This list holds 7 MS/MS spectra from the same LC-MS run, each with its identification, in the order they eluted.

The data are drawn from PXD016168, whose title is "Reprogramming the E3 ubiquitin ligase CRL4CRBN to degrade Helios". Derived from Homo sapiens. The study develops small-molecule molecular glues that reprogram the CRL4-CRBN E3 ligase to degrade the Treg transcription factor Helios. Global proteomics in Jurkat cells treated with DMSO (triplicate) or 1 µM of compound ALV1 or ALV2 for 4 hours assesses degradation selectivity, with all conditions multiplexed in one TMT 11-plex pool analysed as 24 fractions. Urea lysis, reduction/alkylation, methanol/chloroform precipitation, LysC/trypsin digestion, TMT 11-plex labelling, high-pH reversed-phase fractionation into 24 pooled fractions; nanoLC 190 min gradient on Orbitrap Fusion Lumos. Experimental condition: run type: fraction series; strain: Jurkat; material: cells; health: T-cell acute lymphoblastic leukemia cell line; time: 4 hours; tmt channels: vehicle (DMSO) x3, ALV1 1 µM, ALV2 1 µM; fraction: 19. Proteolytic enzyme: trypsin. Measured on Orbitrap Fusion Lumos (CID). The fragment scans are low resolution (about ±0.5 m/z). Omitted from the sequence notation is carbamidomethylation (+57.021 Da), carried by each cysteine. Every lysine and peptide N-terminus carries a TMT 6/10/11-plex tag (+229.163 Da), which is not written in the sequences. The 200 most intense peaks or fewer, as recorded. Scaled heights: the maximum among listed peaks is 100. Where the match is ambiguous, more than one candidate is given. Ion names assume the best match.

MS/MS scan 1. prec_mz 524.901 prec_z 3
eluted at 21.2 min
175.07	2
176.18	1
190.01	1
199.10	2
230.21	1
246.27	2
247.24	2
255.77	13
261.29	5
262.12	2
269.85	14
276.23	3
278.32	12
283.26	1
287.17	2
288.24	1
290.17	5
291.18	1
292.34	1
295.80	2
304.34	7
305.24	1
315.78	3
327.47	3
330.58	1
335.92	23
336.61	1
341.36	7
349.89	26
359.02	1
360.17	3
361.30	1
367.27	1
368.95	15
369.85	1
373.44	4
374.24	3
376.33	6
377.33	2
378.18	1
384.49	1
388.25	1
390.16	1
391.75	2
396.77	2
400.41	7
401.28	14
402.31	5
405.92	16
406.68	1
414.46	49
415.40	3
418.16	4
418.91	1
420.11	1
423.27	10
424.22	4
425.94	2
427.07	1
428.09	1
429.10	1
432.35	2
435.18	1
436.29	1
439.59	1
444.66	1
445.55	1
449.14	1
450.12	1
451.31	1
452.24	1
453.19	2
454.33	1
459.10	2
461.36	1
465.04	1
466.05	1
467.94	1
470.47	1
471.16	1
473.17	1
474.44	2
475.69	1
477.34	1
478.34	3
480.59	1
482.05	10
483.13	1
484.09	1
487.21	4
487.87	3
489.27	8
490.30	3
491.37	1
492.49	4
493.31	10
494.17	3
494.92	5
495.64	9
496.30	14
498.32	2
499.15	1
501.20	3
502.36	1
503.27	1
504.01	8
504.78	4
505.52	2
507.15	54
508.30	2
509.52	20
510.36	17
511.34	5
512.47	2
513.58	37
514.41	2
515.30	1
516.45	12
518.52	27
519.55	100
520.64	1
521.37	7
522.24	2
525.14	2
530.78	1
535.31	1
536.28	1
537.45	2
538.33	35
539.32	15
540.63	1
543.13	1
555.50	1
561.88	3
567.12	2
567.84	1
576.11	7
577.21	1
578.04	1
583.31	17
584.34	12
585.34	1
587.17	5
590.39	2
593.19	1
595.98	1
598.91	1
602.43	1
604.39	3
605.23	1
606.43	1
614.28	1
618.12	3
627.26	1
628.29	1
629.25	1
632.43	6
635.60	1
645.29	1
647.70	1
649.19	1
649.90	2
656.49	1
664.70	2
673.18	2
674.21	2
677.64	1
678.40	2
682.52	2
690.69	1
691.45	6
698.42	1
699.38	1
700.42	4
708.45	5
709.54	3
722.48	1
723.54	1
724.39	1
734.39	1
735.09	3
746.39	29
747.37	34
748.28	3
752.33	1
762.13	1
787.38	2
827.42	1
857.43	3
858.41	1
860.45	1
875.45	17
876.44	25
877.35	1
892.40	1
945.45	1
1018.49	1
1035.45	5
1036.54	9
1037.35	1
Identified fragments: 175.07 (y1), 276.23 (y2), 423.27 (y3), 583.31 (y4), 746.39 (y5), 875.45 (y6), 1035.45 (y7), 518.52 (y7++), 401.28 (b2), 538.33 (b3), 269.85 (b3++), 349.89 (b4++), 414.46 (b5++), 495.64 (b6++), 402.31 (b2 M+1), 539.32 (b3 M+1)
Top candidate: GNHCEYCFTR (prob. 99%)

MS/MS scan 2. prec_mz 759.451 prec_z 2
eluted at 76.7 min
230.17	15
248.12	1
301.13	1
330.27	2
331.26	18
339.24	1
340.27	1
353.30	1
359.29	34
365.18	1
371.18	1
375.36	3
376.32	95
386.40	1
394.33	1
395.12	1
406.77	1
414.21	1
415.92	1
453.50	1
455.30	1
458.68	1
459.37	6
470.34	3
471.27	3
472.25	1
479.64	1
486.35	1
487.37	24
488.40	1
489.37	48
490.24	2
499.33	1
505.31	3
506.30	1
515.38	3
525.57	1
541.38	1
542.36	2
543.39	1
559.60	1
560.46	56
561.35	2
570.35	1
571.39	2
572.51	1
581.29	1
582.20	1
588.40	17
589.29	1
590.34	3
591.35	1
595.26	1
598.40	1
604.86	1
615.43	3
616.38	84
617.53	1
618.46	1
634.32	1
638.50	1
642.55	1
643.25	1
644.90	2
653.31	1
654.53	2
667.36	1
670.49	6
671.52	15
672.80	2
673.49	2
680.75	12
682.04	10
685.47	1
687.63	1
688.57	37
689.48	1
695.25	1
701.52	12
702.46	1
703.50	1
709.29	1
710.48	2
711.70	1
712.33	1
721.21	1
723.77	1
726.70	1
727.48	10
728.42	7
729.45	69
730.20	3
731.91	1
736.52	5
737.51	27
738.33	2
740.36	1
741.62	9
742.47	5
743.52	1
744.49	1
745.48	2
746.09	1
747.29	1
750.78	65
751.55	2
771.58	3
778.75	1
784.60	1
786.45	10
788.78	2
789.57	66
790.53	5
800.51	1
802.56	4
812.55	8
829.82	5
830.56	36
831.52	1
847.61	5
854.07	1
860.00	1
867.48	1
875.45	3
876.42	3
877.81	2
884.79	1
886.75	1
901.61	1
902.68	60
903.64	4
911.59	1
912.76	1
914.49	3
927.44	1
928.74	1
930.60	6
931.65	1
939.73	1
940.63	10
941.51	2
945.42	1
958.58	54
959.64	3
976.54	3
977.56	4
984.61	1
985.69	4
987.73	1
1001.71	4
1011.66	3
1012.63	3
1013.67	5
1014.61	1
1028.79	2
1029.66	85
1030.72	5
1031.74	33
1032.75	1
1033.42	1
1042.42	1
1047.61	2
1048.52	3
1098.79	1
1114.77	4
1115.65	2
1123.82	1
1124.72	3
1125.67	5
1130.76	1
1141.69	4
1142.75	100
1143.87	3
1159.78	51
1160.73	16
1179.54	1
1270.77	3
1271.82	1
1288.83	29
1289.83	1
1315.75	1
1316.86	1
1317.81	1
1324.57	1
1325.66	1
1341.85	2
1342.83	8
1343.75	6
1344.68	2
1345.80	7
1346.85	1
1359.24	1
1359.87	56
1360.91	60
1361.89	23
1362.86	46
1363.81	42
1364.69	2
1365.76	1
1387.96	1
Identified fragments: 376.32 (y1), 489.37 (y2), 560.46 (y3), 688.57 (y4), 789.57 (y5), 902.68 (y6), 1031.74 (y7), 1159.78 (y8), 359.29 (b1), 487.37 (b2), 616.38 (b3), 729.45 (b4), 830.56 (b5), 958.58 (b6), 1029.66 (b7), 1142.75 (b8), 670.49 (y4-H2O), 671.52 (y4-NH3), 771.58 (y5-H2O), 1013.67 (y7-H2O), 1141.69 (y8-H2O), 470.34 (b2-NH3), 812.55 (b5-H2O), 940.63 (b6-H2O), 1011.66 (b7-H2O), 1124.72 (b8-H2O), 1125.67 (b8-NH3), 331.26 (a1), 459.37 (a2), 588.40 (a3), 701.52 (a4), 802.56 (a5), 930.60 (a6), 750.78 (prec-H2O++), 488.40 (b2 M+1), 490.24 (y2 M+1), 561.35 (y3 M+1), 617.53 (b3 M+1), 689.48 (y4 M+1), 790.53 (y5 M+1), 831.52 (b5 M+1), 903.64 (y6 M+1), 959.64 (b6 M+1), 1014.61 (y7-H2O M+1), 1030.72 (b7 M+1), 1032.75 (y7 M+1), 1143.87 (b8 M+1), 1160.73 (y8 M+1)
Top candidate: EQELTQAIK (prob. 99%)

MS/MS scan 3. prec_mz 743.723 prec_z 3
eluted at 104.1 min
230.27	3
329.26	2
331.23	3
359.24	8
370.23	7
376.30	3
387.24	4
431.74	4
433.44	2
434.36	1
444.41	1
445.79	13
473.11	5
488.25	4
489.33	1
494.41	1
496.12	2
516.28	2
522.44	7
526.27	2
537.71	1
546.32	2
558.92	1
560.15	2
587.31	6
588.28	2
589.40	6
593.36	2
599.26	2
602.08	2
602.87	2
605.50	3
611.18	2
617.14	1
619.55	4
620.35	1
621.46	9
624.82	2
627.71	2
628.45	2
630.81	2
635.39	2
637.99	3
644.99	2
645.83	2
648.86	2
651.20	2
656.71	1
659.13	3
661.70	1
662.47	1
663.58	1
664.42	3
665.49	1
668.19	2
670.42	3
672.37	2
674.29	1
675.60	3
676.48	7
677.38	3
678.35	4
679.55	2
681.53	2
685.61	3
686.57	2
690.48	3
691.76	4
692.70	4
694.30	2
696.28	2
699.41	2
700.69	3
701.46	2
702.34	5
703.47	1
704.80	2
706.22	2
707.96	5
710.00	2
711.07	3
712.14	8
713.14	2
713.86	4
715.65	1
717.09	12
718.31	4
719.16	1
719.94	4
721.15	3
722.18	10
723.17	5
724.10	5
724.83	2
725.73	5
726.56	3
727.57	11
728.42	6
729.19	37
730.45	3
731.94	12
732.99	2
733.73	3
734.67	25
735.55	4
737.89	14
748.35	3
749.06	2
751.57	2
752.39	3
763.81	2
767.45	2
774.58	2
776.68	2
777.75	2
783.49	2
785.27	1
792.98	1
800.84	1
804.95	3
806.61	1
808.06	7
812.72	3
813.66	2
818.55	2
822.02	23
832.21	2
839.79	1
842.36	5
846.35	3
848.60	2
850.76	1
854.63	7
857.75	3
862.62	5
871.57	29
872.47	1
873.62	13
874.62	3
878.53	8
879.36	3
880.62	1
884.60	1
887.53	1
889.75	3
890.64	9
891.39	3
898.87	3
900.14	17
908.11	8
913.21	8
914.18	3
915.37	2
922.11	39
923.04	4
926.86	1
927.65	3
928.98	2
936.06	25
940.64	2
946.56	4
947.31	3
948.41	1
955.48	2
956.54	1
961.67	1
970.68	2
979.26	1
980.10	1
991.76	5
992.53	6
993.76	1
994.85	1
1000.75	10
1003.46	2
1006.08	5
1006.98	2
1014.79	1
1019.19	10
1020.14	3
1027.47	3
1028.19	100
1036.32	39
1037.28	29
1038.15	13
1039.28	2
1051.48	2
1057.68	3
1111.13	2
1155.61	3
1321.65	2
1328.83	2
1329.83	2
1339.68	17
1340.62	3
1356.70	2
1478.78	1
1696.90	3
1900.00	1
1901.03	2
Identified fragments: 387.24 (y3), 587.31 (y5), 878.53 (y8), 992.53 (y9), 1155.61 (y10), 1339.68 (y12), 670.42 (y12++), 854.63 (y15++), 936.06 (y16++), 359.24 (b1), 522.44 (b2), 621.46 (b3), 890.64 (b5), 445.79 (b5++), 619.55 (b8++), 676.48 (b9++), 822.02 (b12++), 871.57 (b13++), 922.11 (b14++), 1028.19 (b16++), 370.23 (y3-NH3), 873.62 (b5-NH3), 1057.68 (b7-NH3), 1019.19 (b16-H2O++), 734.67 (b4 or y6), 737.89 (prec-H2O+++), 588.28 (y5 M+1), 874.62 (b5-NH3 M+1), 879.36 (y8 M+1), 1340.62 (y12 M+1)
Top candidate: EYVLRPSYNGSFVTPDR (prob. 99%)

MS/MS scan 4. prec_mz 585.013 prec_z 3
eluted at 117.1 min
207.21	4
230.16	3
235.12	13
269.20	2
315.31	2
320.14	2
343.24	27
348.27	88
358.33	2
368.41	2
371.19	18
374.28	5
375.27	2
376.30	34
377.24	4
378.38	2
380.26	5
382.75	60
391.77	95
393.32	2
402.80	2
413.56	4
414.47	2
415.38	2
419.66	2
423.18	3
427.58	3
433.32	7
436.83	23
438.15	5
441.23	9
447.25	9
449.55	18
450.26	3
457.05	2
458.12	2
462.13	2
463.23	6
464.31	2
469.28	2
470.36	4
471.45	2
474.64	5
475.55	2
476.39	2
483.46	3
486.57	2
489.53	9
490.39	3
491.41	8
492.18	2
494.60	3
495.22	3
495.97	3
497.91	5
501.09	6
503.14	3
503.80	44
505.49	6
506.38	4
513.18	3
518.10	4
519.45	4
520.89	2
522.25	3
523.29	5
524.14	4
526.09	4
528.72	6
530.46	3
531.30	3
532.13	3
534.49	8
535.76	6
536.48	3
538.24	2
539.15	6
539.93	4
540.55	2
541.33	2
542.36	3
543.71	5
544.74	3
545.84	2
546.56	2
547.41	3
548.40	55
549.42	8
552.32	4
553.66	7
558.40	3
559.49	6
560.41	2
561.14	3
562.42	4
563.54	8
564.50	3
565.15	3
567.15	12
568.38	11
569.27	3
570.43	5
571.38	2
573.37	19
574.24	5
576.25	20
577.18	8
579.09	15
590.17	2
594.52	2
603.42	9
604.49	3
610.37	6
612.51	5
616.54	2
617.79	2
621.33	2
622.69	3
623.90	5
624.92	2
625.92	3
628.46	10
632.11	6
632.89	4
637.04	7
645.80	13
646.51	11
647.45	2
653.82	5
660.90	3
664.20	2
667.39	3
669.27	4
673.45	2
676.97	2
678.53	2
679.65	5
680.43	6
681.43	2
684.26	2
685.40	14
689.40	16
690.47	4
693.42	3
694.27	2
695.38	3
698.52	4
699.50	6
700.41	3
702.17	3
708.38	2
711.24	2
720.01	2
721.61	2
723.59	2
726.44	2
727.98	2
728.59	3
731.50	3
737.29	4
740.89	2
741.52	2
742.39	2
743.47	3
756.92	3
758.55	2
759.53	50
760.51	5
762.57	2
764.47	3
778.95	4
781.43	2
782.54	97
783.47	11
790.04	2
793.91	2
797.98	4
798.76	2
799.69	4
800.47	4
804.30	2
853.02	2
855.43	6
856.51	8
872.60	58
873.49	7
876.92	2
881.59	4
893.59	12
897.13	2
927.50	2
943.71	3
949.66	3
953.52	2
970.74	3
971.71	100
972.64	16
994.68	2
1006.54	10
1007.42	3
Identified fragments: 376.30 (y1), 491.41 (y2), 548.40 (y3), 685.40 (y4), 343.24 (y4++), 782.54 (y5), 391.77 (y5++), 881.59 (y6), 441.23 (y6++), 994.68 (y7), 559.49 (b3), 646.51 (b4), 759.53 (b5), 872.60 (b6), 971.71 (b7), 603.42 (b9++), 689.40 (b11++), 628.46 (b4-H2O), 436.83 (b6++ or y10+++), 579.09 (prec-H2O+++), 377.24 (y1 M+1), 549.42 (y3 M+1), 560.41 (b3 M+1), 647.45 (b4 M+1), 760.51 (b5 M+1), 783.47 (y5 M+1), 873.49 (b6 M+1), 972.64 (b7 M+1)
Top candidate: DTLSILVPHGDK (prob. 99%)

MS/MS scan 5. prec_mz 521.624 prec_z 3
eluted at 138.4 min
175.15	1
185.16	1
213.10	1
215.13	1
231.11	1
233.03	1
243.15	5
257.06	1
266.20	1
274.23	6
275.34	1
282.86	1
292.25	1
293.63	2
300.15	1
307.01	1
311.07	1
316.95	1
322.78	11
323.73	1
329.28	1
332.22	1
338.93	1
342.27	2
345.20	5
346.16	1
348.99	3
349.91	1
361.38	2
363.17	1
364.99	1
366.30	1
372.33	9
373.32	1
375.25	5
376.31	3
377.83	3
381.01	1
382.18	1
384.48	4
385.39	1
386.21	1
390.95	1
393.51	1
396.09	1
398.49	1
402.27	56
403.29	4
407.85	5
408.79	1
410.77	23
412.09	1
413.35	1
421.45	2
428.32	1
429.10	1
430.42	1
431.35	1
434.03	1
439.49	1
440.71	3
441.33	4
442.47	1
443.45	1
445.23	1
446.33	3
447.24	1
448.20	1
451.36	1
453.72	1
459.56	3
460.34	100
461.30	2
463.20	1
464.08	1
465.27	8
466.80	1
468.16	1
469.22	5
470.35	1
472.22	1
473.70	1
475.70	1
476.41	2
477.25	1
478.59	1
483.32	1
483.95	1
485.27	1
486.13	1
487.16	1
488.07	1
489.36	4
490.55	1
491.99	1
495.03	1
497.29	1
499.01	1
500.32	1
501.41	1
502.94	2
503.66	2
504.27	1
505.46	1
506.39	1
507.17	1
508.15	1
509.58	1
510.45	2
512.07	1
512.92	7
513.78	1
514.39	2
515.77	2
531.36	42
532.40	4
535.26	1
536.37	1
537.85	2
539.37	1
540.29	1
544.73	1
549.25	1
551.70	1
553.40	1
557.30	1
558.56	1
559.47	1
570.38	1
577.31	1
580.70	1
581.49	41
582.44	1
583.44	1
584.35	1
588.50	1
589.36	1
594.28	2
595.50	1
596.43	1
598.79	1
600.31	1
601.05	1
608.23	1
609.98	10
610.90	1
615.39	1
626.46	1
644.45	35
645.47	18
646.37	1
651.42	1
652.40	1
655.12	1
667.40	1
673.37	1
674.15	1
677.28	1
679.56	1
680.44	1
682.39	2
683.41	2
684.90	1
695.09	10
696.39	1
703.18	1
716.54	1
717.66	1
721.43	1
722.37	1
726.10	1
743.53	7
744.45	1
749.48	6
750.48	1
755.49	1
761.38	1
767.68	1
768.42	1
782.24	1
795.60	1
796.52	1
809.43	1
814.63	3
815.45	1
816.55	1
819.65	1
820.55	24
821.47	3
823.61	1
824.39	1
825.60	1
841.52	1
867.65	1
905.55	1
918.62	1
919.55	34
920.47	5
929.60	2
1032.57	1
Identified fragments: 274.23 (y2), 345.20 (y3), 402.27 (y4), 531.36 (y5), 644.45 (y6), 322.78 (y6++), 743.53 (y7), 372.33 (y7++), 814.63 (y8), 407.85 (y8++), 749.48 (b4), 820.55 (b5), 410.77 (b5++), 919.55 (b6), 460.34 (b6++), 581.49 (b8++), 609.98 (b9++), 695.09 (b11++), 403.29 (y4 M+1), 532.40 (y5 M+1), 744.45 (y7 M+1), 750.48 (b4 M+1), 815.45 (y8 M+1), 821.47 (b5 M+1), 920.47 (b6 M+1)
Top candidate: CVPYAVIEGAVR (prob. 99%)

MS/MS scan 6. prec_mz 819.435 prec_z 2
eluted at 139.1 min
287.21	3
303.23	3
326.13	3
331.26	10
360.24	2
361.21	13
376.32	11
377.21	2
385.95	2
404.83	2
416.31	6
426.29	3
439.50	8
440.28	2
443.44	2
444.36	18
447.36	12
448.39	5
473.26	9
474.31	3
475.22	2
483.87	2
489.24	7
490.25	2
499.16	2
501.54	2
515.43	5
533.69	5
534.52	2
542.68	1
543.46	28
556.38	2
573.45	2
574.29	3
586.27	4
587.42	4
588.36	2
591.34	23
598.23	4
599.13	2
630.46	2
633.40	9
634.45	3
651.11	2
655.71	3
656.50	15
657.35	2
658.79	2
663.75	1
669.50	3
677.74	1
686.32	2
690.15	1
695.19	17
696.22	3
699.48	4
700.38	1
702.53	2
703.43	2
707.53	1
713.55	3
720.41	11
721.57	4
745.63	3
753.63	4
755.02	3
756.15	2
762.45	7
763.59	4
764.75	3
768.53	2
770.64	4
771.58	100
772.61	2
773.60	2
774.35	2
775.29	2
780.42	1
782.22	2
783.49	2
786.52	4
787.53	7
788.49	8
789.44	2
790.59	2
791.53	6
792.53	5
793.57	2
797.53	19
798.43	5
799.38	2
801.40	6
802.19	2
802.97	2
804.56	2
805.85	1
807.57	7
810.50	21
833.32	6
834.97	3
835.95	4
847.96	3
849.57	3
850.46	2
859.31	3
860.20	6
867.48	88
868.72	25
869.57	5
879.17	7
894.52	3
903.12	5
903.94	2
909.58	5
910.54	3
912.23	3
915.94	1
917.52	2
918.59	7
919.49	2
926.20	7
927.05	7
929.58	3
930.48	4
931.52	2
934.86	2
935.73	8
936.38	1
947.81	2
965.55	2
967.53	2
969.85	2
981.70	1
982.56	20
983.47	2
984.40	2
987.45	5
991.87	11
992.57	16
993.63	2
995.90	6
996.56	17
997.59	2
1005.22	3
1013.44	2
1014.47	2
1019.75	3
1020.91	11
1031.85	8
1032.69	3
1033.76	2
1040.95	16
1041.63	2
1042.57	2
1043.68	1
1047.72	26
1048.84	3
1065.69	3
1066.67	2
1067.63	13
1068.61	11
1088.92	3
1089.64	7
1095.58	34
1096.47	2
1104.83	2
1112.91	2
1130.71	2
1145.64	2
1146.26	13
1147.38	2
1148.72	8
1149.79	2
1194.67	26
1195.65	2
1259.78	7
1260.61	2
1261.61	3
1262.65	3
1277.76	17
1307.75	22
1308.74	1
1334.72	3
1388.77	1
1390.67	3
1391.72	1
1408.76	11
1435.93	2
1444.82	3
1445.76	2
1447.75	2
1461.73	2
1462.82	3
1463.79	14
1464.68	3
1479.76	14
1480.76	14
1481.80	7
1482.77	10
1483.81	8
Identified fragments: 361.21 (y3), 591.34 (y5), 720.41 (y6), 867.48 (y7), 982.56 (y8), 1095.58 (y9), 1194.67 (y10), 1307.75 (y11), 331.26 (b1), 444.36 (b2), 543.46 (b3), 656.50 (b4), 771.58 (b5), 918.59 (b6), 1047.72 (b7), 1148.72 (b8), 1277.76 (b9), 1334.72 (b10), 1463.79 (b11), 287.21 (y2-NH3), 473.26 (y4-NH3), 574.29 (y5-NH3), 426.29 (b2-H2O), 753.63 (b5-H2O), 1130.71 (b8-H2O), 1259.78 (b9-H2O), 303.23 (a1), 416.31 (a2), 515.43 (a3), 810.50 (prec-H2O++), 474.31 (y4-NH3 M+1), 657.35 (b4 M+1), 721.57 (y6 M+1), 772.61 (b5 M+1), 919.49 (b6 M+1), 983.47 (y8 M+1), 1048.84 (b7 M+1), 1096.47 (y9 M+1), 1149.79 (b8 M+1), 1195.65 (y10 M+1), 1260.61 (b9-H2O M+1), 1308.74 (y11 M+1), 1464.68 (b11 M+1)
Top candidate: TLVLDFETEGER (prob. 99%)

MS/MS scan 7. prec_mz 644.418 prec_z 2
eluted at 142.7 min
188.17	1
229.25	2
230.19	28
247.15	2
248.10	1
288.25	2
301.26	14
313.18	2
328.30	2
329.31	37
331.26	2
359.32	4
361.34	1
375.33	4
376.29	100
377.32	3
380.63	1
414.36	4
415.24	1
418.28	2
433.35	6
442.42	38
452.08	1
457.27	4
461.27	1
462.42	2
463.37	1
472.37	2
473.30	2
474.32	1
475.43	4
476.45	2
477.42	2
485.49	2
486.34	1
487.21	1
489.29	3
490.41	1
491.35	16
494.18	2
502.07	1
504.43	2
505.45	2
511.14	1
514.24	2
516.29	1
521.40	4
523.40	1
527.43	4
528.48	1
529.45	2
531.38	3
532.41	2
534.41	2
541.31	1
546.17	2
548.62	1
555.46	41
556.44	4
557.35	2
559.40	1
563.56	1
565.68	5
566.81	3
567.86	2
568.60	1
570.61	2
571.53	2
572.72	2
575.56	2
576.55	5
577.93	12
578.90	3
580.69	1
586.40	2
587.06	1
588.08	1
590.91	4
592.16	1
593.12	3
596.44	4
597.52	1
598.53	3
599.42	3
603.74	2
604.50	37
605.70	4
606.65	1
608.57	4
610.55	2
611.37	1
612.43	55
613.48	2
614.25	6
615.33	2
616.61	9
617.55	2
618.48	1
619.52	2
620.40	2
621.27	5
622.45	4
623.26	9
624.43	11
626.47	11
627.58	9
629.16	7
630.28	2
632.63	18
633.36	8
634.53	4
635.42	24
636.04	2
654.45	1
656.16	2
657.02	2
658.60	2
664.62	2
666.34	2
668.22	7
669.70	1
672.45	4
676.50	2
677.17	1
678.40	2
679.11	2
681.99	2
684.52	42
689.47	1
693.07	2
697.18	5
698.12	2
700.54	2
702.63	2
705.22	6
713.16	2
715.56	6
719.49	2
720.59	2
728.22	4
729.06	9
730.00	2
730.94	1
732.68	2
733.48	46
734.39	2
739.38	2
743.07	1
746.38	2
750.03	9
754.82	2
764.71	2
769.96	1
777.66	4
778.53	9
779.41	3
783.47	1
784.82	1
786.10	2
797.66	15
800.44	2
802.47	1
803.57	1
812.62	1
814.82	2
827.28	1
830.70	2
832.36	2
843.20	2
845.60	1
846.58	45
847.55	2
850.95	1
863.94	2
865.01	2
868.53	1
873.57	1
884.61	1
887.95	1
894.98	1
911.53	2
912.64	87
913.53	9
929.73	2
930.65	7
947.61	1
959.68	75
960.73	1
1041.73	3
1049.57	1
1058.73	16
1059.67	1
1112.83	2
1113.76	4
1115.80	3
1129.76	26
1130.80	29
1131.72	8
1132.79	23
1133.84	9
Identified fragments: 376.29 (y1), 491.35 (y2), 604.50 (y3), 733.48 (y4), 846.58 (y5), 959.68 (y6), 329.31 (b1), 442.42 (b2), 555.46 (b3), 684.52 (b4), 797.66 (b5), 912.64 (b6), 359.32 (y1-NH3), 586.40 (y3-H2O), 715.56 (y4-H2O), 301.26 (a1), 414.36 (a2), 527.43 (a3), 635.42 (prec-H2O++), 377.32 (y1 M+1), 556.44 (b3 M+1), 605.70 (y3 M+1), 734.39 (y4 M+1), 847.55 (y5 M+1), 913.53 (b6 M+1), 960.73 (y6 M+1)
Top candidate: VLIELDK (prob. 99%)